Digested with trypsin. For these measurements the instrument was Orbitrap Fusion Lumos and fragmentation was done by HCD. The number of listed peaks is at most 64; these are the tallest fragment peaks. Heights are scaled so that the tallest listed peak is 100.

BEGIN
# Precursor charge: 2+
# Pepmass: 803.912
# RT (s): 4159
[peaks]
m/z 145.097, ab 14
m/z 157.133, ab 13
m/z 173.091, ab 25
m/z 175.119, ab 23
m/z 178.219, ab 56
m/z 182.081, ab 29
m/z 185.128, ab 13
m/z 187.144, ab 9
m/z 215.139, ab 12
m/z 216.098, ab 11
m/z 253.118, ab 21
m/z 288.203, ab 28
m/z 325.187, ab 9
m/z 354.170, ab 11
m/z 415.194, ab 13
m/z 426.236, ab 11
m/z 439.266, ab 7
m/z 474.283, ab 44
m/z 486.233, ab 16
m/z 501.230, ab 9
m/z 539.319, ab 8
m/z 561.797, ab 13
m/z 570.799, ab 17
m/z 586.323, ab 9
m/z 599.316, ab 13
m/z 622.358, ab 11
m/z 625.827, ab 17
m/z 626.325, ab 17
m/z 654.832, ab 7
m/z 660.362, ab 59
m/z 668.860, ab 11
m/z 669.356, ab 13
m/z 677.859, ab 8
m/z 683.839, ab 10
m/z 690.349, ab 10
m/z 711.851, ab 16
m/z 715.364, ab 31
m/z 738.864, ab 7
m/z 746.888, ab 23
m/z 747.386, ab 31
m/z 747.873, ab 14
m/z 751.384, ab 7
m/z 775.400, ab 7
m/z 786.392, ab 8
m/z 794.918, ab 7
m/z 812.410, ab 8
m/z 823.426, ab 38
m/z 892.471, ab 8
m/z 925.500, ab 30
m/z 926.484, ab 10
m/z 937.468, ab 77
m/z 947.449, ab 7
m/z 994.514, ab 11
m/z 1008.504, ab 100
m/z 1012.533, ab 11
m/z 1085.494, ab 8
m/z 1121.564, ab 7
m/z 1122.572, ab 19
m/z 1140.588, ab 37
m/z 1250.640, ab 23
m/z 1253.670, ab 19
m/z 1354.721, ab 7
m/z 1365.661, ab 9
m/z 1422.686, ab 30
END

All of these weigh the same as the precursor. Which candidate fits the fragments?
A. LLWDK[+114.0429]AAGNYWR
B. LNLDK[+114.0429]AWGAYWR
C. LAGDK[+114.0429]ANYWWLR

Candidate C.

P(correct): 0.99
Annotation:
| m/z | ion |
|---|---|
| 1008.504 | y7 |
| 937.468 | y6 |
| 660.362 | y4 |
| 474.283 | y3 |
| 823.426 | y5 |
| 1422.686 | y10 |
| 288.203 | y2 |
| 175.119 | y1 |
| 1250.640 | y8 |
| 626.325 | y8 2+ isotope |
| 625.827 | y8 2+ |
| 486.233 | internal-AGDK[+114.0429] |
| 711.851 | y10 2+ |
| 185.128 | b2 |
| 157.133 | a2 |
| 599.316 | b5 |
| 415.194 | internal-GDK[+114.0429] |
| 1365.661 | y9 |
| 947.449 | b8 |